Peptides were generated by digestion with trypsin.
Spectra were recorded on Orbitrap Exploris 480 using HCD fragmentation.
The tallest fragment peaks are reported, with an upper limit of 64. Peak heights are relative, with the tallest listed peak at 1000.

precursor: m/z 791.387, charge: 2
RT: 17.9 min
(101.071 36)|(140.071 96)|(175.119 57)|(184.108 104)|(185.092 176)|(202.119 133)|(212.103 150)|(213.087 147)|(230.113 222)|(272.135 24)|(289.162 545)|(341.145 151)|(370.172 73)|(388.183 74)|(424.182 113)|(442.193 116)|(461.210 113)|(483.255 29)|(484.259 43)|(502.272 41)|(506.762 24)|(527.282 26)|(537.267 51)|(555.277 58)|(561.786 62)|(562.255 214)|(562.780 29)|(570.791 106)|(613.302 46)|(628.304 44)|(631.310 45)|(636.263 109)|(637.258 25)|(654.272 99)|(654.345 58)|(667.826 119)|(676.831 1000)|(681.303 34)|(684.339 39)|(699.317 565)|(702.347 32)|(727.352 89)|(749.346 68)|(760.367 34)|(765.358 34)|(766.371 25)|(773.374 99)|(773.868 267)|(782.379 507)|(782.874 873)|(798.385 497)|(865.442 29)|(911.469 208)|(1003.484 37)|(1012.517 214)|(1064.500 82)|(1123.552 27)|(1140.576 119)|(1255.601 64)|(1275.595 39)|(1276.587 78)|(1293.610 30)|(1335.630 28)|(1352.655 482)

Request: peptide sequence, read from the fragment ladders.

The 2+ precursor at m/z 791.387 corresponds to a neutral mass of 1580.759 Da.

y series, C-terminal residue first, counted from water plus a proton (19.018):
y1 175.119: +156.101 = R
y2 289.162: +114.043 = N
y4 461.210: +172.048 = a mass that would fit D + G
y5 562.255: +101.045 = T
y6 699.317: +137.062 = H
y7 798.385: +99.068 = V
y8 911.469: +113.084 = L/I
y9 1012.517: +101.048 = T
y10 1140.576: +128.059 = Q
y11 1255.601: +115.025 = D
y12 1352.655: +97.054 = P
From the end of the y ladder to the whole peptide (MH+): 229.11 = a mass that would fit Q + T

b ladder as read from the N-terminus, with a proton (1.007) as the base:
b2 230.113: +229.106 = a mass that would fit Q + T
b4 442.193: +212.080 = a mass that would fit D + P
b 1293.610: +851.417 = a gap that this step does not resolve
Gap between the last b ion and the whole peptide (MH+, less water): 270.15 = a mass that would fit N + R

From these steps alone: [229.106 Da]PDQTLVHT[172.048 Da]NR. I and L are not distinguished.

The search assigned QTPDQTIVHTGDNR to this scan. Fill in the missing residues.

Gap 229.106 -> QT (229.106)
Gap 172.048 -> GD (172.048)
Its calculated mass is 1580.754 Da, and the precursor gives 1580.759.

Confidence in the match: secure, 99%
Explained peaks:
676.83 y(12)++
782.87 p-NH3++
699.32 y(6)+
289.16 y(2)+
782.38 p-H2O++
798.39 y(7)+
1352.66 y(12)+
230.11 b(2)+
1012.52 y(9)+
562.26 y(5)+
911.47 y(8)+
341.15 PDQ internal
212.10 b(2)-H2O+
213.09 b(2)-NH3+
202.12 a(2)+
1140.58 y(10)+
667.83 y(12)-H2O++
442.19 b(4)+
424.18 b(4)-H2O+
461.21 y(4)+
570.79 y(10)++
654.27 b(6)-NH3+
727.35 y(13)++
1276.59 b(12)-NH3+
1255.60 y(11)+
561.79 y(10)-H2O++
555.28 PDQTI internal
654.35 PDQTIV internal
175.12 y(1)+
628.30 y(11)++
1275.60 b(12)-H2O+
1003.48 b(9)-NH3+
101.07 a(1)+
681.30 y(6)-H2O+
1293.61 b(12)+
865.44 b(8)-H2O+
1335.63 y(12)-NH3+
1123.55 y(10)-NH3+
766.37 b(7)-H2O+
506.76 y(9)++
272.14 y(2)-NH3+